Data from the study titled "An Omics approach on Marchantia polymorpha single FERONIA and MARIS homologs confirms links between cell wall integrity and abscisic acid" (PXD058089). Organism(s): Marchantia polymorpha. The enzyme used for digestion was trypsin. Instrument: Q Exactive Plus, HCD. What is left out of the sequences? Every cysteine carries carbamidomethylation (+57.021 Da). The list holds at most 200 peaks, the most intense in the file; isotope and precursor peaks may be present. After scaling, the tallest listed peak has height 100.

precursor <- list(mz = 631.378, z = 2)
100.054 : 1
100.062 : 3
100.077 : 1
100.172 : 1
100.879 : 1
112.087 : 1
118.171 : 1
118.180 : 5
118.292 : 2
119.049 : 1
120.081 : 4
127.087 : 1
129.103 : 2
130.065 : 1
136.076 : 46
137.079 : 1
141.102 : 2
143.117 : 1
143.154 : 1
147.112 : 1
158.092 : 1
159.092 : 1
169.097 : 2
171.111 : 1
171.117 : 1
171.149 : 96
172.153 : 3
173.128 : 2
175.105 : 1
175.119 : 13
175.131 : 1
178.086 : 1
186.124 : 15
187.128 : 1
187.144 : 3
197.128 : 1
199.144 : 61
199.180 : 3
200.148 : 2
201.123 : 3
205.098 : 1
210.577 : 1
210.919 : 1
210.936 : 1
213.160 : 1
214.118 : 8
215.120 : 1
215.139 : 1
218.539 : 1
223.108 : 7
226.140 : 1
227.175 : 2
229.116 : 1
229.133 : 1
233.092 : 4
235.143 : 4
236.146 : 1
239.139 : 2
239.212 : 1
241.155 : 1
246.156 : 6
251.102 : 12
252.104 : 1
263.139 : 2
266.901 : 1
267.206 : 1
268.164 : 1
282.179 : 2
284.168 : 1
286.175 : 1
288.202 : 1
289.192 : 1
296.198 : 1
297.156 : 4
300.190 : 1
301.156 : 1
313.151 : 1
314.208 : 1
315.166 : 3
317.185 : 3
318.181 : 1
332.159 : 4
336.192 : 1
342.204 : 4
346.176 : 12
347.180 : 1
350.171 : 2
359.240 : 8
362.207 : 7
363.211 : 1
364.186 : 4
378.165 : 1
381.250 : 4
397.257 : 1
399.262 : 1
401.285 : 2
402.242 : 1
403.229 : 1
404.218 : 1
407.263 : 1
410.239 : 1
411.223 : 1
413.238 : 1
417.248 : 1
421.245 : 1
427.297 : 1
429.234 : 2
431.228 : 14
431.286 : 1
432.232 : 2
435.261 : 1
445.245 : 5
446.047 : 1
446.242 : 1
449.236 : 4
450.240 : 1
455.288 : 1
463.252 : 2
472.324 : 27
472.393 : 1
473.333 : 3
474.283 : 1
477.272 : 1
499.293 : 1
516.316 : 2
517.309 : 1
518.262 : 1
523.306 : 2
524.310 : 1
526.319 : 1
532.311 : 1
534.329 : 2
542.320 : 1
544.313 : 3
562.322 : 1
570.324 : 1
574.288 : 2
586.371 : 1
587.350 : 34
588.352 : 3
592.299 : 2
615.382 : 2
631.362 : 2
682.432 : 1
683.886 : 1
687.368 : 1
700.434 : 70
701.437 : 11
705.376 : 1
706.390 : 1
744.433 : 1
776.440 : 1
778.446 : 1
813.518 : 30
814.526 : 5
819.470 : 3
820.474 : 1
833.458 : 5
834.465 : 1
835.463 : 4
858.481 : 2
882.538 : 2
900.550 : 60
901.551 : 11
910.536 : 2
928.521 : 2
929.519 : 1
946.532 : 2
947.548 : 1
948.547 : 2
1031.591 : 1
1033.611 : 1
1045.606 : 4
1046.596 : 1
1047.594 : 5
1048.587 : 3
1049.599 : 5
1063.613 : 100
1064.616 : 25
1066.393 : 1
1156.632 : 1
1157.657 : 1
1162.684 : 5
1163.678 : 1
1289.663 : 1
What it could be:
#1 VVYSIIDIIAR (0.99)
Modified residues: none
Chemical formula: C59H100N14O16
Theoretical neutral mass: 1260.7442 Da
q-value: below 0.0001
Neutral mass: 1260.741 Da
Order taken from the database: none
Identified fragments: 112.087: imm R-NH3 | 136.076: imm Y | 137.079: imm Y isotope | 158.092: y1-NH3 | 171.149: a2 | 172.153: a2 isotope | 173.128: internal SI-CO | 175.119: y1 | 199.144: b2 | 199.180: internal II-CO | 200.148: b2 isotope | 201.123: internal SI | 223.108: internal YS-CO | 227.175: internal II | 229.116: internal ID | 233.092: internal YS-H2O | 235.143: internal VY-CO | 236.146: internal VY-CO isotope | 246.156: y2 | 251.102: internal YS | 252.104: internal YS isotope | 263.139: internal VY | 296.198: internal SII-H2O | 314.208: internal SII | 332.159: internal VYS-H2O | 342.204: y6-NH3(2+) | 346.176: internal YSI-H2O | 347.180: internal YSI-H2O isotope | 350.171: internal VYS | 359.240: y3 | 362.207: b3 | 363.211: b3 isotope | 364.186: internal YSI | 407.263: y7(2+) | 413.238: internal DIIA | 421.245: a4 | 429.234: internal SIID | 431.228: b4-H2O | 432.232: b4-H2O isotope | 449.236: b4 | 450.240: b4 isotope | 455.288: internal IIDI | 463.252: internal VYSI | 472.324: y4 | 477.272: internal YSII | 523.306: y9-H2O(2+) | 532.311: y9(2+) | 534.329: a5 | 544.313: b5-H2O | 562.322: b5 | 570.324: y5-NH3 | 587.350: y5 | 588.352: y5 isotope | 700.434: y6 | 701.437: y6 isotope | 813.518: y7 | 814.526: y7 isotope | 882.538: y8-H2O | 900.550: y8 | 901.551: y8 isotope | 1045.606: y9-H2O | 1046.596: y9-NH3 | 1063.613: y9 | 1064.616: y9 isotope | 1162.684: y10 | 1163.678: y10 isotope